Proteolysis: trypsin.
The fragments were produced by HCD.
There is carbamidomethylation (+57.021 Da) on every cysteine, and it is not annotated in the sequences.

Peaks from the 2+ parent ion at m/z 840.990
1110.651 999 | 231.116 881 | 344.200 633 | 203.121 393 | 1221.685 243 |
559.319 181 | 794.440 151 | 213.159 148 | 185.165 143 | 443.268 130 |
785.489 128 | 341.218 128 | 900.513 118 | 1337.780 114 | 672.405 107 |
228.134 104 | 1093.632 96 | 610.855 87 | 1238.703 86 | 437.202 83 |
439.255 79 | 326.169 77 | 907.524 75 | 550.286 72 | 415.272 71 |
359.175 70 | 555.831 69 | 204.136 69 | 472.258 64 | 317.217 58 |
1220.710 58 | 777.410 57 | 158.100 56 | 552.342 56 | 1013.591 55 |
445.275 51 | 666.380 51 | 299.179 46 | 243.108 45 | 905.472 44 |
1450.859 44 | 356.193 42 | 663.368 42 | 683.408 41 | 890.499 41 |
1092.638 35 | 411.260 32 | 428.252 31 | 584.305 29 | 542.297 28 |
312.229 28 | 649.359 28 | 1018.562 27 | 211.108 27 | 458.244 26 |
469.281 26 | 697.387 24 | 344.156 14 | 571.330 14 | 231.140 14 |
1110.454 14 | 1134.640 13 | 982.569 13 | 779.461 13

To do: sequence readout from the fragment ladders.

The precursor's neutral mass is 1679.965 Da, given m/z 840.990 and charge 2+.

With water plus a proton (19.018) as the starting point, the y ladder from the C-terminus reads:
y2 204.136: +185.118 = perhaps G + K (order unknown)
y3 317.217: +113.081 = L/I
y4 445.275: +128.058 = Q
y5 559.319: +114.044 = N
y6 672.405: +113.086 = L/I
y7 785.489: +113.084 = L/I
y8 900.513: +115.024 = D
y9 1013.591: +113.078 = L/I
y10 1110.651: +97.060 = P
y11 1238.703: +128.052 = Q
y12 1337.780: +99.077 = V
y13 1450.859: +113.079 = L/I
From: last y ion; to: whole peptide (MH+); difference: 230.11 = perhaps M + V (order unknown)

Here is the b series, read from the N-terminus and starting from a proton (1.007):
b2 231.116: +230.109 = perhaps E + T, or M + V (order unknown)
b3 344.200: +113.084 = L/I
b4 443.268: +99.068 = V
b5 571.330: +128.062 = Q

Together the steps give (230.109 Da)LVQPLDLLNQL(185.118 Da), with each open stretch written as its mass. Any L could be I.

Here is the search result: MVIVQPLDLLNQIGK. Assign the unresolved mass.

Gap 230.109 -> MV (230.109)
Gap 185.118 -> GK (185.116)
The peptide's calculated mass is 1679.964 Da.

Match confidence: 0.99
Fragment assignments: 185.165 = int. VI-CO | 203.121 = a2 | 204.136 = y2 | 213.159 = int. VI | 228.134 = int. VQ | 231.116 = b2 | 243.108 = int. NQ | 312.229 = int. VIV | 317.217 = y3 | 326.169 = int. PLD | 341.218 = int. IVQ | 344.200 = b3 | 356.193 = int. LNQ | 415.272 = a4 | 428.252 = y4-NH3 | 439.255 = int. PLDL | 443.268 = b4 | 445.275 = y4 | 542.297 = y5-NH3 | 552.342 = int. PLDLL | 555.831 = y10++ | 559.319 = y5 | 571.330 = b5 | 610.855 = y11-H2O++ | 666.380 = int. PLDLLN | 672.405 = y6 | 785.489 = y7 | 900.513 = y8 | 1013.591 = y9 | 1092.638 = y10-H2O | 1093.632 = y10-NH3 | 1110.651 = y10 | 1220.710 = y11-H2O | 1221.685 = y11-NH3 | 1238.703 = y11 | 1337.780 = y12 | 1450.859 = y13